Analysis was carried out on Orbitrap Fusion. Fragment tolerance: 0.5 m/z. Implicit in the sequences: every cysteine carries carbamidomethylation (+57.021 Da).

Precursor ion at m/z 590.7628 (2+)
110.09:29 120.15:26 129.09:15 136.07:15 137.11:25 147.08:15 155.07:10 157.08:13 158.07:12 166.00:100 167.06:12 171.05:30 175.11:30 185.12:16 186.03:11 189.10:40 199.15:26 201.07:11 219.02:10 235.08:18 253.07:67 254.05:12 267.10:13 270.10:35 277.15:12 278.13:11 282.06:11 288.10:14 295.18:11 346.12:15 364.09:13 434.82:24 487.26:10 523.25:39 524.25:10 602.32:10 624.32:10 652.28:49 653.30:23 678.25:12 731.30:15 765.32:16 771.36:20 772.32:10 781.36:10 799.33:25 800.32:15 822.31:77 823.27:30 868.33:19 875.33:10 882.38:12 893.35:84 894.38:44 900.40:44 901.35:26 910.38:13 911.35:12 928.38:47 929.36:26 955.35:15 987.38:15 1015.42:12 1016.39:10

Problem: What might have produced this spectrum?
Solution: QR(+10)IDEFESM(ox)
Confidence: 99%

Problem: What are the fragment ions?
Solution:
ion	m/z
immonium F	120.15
y1	166.00
y2	253.07
a2	267.10
b2-H2O	277.15
b2	295.18
y3-H2O	364.09
b4	523.25
b4 M+1	524.25
a5	624.32
b5	652.28
b5 M+1	653.30
a6	771.36
b6-H2O	781.36
b6	799.33
b6 M+1	800.32
y7-H2O	868.33
b7-H2O	910.38
b7	928.38
b7 M+1	929.36
b8	1015.42
b8 M+1	1016.39

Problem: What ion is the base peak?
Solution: The signal at m/z 166.00 corresponds to y1, namely the last residue (M), charge 1+.